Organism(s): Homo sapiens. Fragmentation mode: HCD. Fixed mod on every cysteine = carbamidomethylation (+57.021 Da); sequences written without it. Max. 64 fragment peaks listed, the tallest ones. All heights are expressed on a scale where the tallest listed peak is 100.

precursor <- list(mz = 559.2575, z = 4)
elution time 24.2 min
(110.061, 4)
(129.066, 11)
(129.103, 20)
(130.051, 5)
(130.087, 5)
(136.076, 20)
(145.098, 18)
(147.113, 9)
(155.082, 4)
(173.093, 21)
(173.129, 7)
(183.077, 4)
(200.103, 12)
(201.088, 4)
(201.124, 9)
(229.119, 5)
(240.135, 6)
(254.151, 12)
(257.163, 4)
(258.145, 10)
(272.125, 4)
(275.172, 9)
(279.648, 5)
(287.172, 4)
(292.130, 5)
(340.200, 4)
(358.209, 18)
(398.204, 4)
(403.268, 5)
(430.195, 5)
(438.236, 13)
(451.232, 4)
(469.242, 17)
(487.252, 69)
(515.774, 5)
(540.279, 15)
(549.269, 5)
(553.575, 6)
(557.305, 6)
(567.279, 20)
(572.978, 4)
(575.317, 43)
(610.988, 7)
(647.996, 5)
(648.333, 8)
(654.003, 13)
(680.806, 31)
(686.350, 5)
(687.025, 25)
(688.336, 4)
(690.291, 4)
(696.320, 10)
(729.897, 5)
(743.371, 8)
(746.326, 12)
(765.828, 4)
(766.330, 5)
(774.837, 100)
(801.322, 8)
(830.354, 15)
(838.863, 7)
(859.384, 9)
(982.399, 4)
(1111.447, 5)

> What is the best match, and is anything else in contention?
- KSAAEAQGMSREEYEEYQK (very strong, 99%)

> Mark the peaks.
y(12)++ (774.837), b(5) (487.252), y(10)++ (680.806), int. AE-CO (173.093), y(1)-H2O (129.103), y(4) (567.279), Y immonium (136.076), b(4) (358.209), b(5)-H2O (469.242), y(13)-NH3++ (830.354), b(6)-H2O (540.279), y(3) (438.236), y(11)++ (746.326), int. AQ (200.103), y(5) (696.320), y(2)-NH3 (258.145), y(1) (147.113), y(6) (859.384), y(2) (275.172), b(8) (743.371), y(13)++ (838.863), int. YQ (292.130), y(12)-NH3++ (766.330), b(7) (686.350), y(6)++ (430.195), y(1)-NH3 (130.087), y(4)-H2O (549.269), b(6)++ (279.648), y(2)-H2O (257.163), int. AE-H2O (183.077), int. AE (201.088), b(4)-H2O (340.200), int. AAE (272.125), b(3) (287.172), y(12)-H2O++ (765.828)

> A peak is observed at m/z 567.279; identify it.
The signal at m/z 567.279 is annotated y(4): the last 4 residues (EYQK), charge 1+.

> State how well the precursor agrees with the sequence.
The m/z should be 559.2562 in theory, so the error is +2.3 ppm.

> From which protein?
Complexin-3 (CPLX3, Q8WVH0), residues 31 to 49.

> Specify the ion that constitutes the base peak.
Peak at m/z 774.837, assigned y(12)++: the last 12 residues (GMSREEYEEYQK), charge 2+.